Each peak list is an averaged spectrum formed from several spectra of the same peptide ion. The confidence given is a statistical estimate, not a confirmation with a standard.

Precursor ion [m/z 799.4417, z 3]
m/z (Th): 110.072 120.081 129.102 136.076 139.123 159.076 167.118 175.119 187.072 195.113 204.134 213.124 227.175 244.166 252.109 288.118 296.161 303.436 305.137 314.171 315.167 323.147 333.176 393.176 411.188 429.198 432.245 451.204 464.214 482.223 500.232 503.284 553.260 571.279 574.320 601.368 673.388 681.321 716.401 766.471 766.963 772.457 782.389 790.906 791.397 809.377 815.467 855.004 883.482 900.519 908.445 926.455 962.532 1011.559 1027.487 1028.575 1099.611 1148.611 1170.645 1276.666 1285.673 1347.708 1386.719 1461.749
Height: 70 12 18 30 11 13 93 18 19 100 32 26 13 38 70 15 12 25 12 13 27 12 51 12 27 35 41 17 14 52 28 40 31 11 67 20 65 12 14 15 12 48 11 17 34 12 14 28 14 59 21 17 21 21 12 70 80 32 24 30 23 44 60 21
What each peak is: 244.17: y2 +PK, 855.00: y16^2+, 1011.56: y19^2+ +EAL, 187.07: b2 +GE, 129.10: y1-18, 159.08: a2
First choice: GESTEALLPNM[+15.9949]VATSLAKLPIPK
How sure: uncertain, 60%

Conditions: The sample originates from Escherichia coli. MS2 fragmentation method: HCD.